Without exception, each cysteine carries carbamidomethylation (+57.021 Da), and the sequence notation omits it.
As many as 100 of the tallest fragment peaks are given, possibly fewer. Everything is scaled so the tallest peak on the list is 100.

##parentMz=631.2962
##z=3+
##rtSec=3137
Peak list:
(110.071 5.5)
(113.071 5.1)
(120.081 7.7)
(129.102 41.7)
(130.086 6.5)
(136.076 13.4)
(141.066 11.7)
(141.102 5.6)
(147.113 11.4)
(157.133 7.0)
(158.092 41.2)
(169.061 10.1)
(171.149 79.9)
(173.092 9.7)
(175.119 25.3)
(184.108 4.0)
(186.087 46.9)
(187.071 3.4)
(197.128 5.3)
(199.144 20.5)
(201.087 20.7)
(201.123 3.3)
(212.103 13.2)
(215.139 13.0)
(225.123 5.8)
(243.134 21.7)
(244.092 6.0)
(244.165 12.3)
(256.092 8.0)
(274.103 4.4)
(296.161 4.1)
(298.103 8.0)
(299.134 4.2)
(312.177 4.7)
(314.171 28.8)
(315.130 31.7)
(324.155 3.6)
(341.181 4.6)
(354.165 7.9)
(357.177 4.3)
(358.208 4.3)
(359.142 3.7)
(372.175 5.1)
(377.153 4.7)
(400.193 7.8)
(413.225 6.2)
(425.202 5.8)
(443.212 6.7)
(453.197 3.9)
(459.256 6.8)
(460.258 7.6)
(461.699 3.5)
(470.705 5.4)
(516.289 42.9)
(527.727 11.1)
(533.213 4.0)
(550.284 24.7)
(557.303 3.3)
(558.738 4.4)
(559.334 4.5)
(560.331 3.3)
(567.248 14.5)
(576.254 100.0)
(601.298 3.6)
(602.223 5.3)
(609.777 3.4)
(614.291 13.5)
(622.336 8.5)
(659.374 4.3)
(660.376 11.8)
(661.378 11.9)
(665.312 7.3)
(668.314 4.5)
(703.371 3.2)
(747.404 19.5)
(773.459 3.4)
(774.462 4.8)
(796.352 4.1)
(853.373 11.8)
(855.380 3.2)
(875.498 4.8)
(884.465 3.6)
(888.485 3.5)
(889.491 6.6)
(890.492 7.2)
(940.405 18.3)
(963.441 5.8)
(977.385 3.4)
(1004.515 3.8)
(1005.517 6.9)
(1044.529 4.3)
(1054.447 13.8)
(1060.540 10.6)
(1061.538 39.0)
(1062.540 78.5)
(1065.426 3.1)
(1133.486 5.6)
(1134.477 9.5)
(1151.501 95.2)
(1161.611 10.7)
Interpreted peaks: 576.254: y10++ | 1151.501: y10 | 186.087: b2 | 158.092: a2 | 315.130: b3 | 314.171: int(AEL) | 175.119: y1 | 550.284: y4 | 940.405: y8 | 567.248: y10-H2O++ | 1054.447: y9 | 853.373: y7 | 527.727: y9++ | 169.061: b2-NH3 | 1134.477: y10-NH3 | 298.103: b3-NH3 | 354.165: int(ELE-H2O) | 665.312: y5 | 443.212: int(AELE) | 413.225: y3 | 1133.486: y10-H2O | 110.071: imm. H | 470.705: y8++ | 602.223: int(PNSGMD) | 372.175: int(ELE) | 312.177: y2 | 668.314: y12++ | 299.134: int(PNS) | 296.161: int(AEL-H2O) | 796.352: y6 | 324.155: y5-H2O++ | 461.699: y8-H2O++
Candidates:
#1 NAELEAIPNSGMDHTHR, 0.99
Molecular formula: C77H122N26O28S; Calculated monoisotopic mass: 1890.8643 Da; Source protein: Choline transporter-like protein (SLC44A1, A0AAA9T4C9); Location: 99-115; Measured neutral mass: 1890.867 Da

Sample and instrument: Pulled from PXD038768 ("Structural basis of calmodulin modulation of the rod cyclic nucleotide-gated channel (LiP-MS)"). The sample originates from Bos taurus. Experimental condition: material: rod outer segment membranes. The enzyme used for digestion was trypsin. Fragment spectra were generated by HCD and measured on Orbitrap Exploris 480.